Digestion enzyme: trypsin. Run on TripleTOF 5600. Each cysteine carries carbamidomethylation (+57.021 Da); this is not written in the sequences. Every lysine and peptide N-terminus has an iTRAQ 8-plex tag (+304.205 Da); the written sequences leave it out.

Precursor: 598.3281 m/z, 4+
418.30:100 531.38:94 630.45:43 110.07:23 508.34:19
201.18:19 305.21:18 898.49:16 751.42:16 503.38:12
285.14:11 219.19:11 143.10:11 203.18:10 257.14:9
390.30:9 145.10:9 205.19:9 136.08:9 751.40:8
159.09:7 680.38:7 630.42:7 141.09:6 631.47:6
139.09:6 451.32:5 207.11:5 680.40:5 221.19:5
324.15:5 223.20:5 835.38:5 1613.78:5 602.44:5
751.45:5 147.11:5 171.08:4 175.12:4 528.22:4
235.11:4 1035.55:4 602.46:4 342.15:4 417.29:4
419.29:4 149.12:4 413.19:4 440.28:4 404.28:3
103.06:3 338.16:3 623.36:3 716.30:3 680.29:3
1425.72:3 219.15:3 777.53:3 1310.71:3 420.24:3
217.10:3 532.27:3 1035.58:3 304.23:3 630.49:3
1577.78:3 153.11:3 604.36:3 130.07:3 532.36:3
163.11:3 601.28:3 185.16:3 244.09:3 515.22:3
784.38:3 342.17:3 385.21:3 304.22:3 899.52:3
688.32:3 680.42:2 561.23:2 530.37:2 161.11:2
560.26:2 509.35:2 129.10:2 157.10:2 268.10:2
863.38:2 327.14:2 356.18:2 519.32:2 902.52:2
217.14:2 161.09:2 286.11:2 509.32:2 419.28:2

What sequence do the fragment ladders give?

The precursor is at m/z 598.3281, its charge is 4+, and its neutral mass is 2389.283 Da.

y fragments, read from the C-terminus, starting with one water and one proton (19.018):
y1 451.32: +432.30 = K(+304.21)
y2 508.34: +57.02 = G
y3 623.36: +115.02 = D
y4 680.40: +57.04 = G
y5 751.42: +71.02 = A
y6 898.49: +147.07 = F
y7 1035.55: +137.06 = H
y(n) 1425.72: +390.17 = a stretch that the mass alone does not identify
y(n) 1613.78: +188.06 = maybe G + M, or S + T; order not shown
MH+ exceeds the last y ion by 776.51, corresponding to a stretch that the mass alone does not identify

b ladder as read from the N-terminus, with a proton (1.007) as the base:
b1 418.30: +417.29 = L/I with the terminal +304.21
b2 531.38: +113.08 = L/I
b3 630.45: +99.07 = V
b4 777.53: +147.08 = F

From these steps alone: LLVF[gap 188.06][gap 390.17]HFAGDGK. I and L are not distinguished.

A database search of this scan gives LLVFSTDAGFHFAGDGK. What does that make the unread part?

188.06: ST, 188.080 by calculation
390.17: DAGF, 390.154 by calculation
Peptide mass: 2389.289 Da (calculated).

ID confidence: firm
Assignments:
mz,ion
451.32,y1
508.34,y2
623.36,y3
680.40,y4
751.42,y5
898.49,y6
1035.55,y7
1425.72,y11
1613.78,y13
418.30,b1
531.38,b2
630.45,b3
777.53,b4
390.30,a1
503.38,a2
602.46,a3
244.09,internal DAG
257.14,internal FH-CO
285.14,internal FH
342.15,internal GFH
413.19,internal AGFH
110.07,imm. H
305.21,tag ion